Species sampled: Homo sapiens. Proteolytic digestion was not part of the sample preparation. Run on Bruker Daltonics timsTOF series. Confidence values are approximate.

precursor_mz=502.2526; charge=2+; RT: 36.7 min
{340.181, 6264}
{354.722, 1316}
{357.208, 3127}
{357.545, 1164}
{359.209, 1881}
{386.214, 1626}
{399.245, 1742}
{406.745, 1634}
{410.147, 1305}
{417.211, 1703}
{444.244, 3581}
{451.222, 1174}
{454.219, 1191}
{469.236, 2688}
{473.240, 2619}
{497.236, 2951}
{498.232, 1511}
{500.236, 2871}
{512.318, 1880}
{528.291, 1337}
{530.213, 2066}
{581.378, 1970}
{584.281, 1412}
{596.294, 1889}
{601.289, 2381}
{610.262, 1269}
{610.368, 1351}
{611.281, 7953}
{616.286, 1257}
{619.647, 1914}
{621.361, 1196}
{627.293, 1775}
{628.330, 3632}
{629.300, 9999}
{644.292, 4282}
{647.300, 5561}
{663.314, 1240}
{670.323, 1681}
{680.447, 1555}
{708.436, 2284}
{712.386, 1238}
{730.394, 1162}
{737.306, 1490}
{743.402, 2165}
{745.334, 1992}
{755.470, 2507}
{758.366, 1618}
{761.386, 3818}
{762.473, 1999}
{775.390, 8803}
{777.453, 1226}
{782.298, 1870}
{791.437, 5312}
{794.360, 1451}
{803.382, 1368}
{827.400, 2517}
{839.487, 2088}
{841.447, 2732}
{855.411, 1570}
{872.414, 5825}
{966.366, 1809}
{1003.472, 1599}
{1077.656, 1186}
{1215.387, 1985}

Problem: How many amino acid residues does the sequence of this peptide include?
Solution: 9 residues.

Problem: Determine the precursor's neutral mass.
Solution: With 1.00728 as the proton mass, (m/z − 1.00728) × 2 = 1002.491 Da.

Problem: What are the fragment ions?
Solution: y3+ +PQL at 357.208, y4+ +S at 444.244, y6+ +PS at 628.330, y7+ +F at 775.390, b4+ at 473.240, b6+ +SS at 647.300, b8+ +PQ at 872.414, y3-NH3+ at 340.181, y7-NH3+ at 758.366, b6-H2O+ at 629.300, int(PSSPQ) at 497.236, int(PSSPQ) isotope at 498.232

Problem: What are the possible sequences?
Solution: VEFPSSPQL
How sure: high